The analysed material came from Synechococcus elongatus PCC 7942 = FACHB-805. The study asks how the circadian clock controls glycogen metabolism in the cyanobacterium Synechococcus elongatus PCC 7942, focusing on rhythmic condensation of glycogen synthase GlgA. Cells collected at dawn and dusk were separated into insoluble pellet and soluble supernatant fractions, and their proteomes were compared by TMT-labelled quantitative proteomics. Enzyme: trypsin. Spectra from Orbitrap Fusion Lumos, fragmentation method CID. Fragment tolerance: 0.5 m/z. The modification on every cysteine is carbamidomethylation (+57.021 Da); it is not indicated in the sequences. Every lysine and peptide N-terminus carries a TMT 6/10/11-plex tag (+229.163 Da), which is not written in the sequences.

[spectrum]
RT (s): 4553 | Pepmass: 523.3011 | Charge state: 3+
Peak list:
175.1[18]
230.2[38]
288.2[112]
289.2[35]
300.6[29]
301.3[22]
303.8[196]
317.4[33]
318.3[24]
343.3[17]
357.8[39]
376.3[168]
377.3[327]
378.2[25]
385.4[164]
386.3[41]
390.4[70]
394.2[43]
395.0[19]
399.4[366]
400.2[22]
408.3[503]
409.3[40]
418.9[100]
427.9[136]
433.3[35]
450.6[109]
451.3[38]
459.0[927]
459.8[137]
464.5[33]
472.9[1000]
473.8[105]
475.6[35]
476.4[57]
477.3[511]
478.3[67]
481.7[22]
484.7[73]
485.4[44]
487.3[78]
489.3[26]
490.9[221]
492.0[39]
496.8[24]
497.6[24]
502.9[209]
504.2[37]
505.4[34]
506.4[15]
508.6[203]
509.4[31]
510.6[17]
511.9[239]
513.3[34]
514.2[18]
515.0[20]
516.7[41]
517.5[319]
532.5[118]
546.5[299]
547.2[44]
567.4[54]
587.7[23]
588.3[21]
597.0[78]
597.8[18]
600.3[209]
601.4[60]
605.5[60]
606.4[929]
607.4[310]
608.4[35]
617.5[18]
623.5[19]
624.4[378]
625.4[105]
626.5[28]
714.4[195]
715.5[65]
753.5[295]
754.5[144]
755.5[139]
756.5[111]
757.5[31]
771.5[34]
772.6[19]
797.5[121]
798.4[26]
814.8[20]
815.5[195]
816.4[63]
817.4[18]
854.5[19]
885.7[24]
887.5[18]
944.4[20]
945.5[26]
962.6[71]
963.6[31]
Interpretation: ELQNTFFT(-h2o)K - moderate
Peak labels: 303.8: y3++, 376.3: y1, 377.3: y4++, 399.4: b5-H2O++, 408.3: b5++, 418.9: y5-H2O++, 427.9: y5++, 472.9: b6-H2O++, 517.5: precursor-H2O+++, 546.5: b7-H2O++, 600.3: b3, 601.4: b3 isotope, 605.5: y8++, 606.4: y3, 607.4: y3 isotope, 714.4: b4, 715.5: b4 isotope, 753.5: y4, 754.5: y4 isotope, 815.5: b5, 816.4: b5 isotope, 854.5: y5, 962.6: b6, 963.6: b6 isotope